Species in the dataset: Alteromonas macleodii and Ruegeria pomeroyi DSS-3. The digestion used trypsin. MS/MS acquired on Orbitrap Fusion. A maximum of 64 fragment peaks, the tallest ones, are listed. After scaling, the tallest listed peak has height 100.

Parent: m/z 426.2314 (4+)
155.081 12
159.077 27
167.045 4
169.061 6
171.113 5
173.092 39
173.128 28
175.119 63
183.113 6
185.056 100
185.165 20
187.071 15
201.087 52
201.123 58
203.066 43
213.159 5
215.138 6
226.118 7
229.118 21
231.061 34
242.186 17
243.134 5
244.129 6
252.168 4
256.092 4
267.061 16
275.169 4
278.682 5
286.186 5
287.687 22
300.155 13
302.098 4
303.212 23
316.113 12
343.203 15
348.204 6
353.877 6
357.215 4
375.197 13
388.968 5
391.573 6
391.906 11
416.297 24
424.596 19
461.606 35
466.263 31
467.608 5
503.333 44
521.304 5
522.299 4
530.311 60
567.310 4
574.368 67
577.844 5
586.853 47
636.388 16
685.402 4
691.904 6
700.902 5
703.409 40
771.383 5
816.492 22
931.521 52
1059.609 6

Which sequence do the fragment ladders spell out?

Precursor record: m/z 426.2314 | charge 4+ | neutral mass 1700.896 Da.

y series, read from the C-terminus, starting from water plus a proton (19.018):
y1 175.119: +156.101 = R
y2 303.212: +128.093 = K
y3 416.297: +113.085 = L/I
y4 503.333: +87.036 = S
y5 574.368: +71.035 = A
y6 703.409: +129.041 = E
y7 816.492: +113.083 = L/I
y8 931.521: +115.029 = D
y9 1059.609: +128.088 = K
From the final y ion to the whole peptide (MH+): 642.29 = an unread stretch

Reading from the N-terminal end, the b series starts at a proton (1.007):
b2 231.061: +230.054 = perhaps D + D
b3 302.098: +71.037 = A
b? 771.383: +469.285 = an unread stretch

Across the two ladders, b 302.098 to the complement of y 1059.609: 341.20 = an unread stretch

So far the sequence reads <gap 230.054>A<gap 341.20>KDLEASLKR, with masses in place of the unread parts. L stands for leucine or isoleucine, which have the same mass.

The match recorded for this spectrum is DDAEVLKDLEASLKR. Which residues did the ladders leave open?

DD accounts for the 230.054 gap (calc. 230.054).
EVL accounts for the 341.20 gap (calc. 341.195).
Whole peptide: calculated 1700.894 Da, measured 1700.896.

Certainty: 99%
Fragment annotation:
y1: 175.119
y2: 303.212
y3: 416.297
y4: 503.333
y4^2: 252.168
y5: 574.368
y5^2: 287.687
y6: 703.409
y7: 816.492
y8: 931.521
y8^2: 466.263
y9: 1059.609
y9^2: 530.311
y9^3: 353.877
y10^2: 586.853
y10^3: 391.573
y11^2: 636.388
y11^3: 424.596
y12^2: 700.902
y12^3: 467.608
b2: 231.061
b3: 302.098
b7: 771.383
y2-NH3: 286.186
y5-H2O^2: 278.682
y6-H2O: 685.402
y6-H2O^2: 343.203
y9-H2O^2: 521.304
y10-H2O^2: 577.844
y12-H2O^2: 691.904
a2: 203.066
AS internal: 159.077
AE-CO internal: 173.092
SL-CO internal: 173.128
SL-H2O internal: 183.113
VL-CO internal: 185.165
DA internal: 187.071
AE internal: 201.087
SL internal: 201.123
VL internal: 213.159
LE-CO internal: 215.138
EV internal: 229.118
LK internal: 242.186
LE internal: 243.134
KD internal: 244.129
AEV internal: 300.155
DAE internal: 316.113
LKD internal: 357.215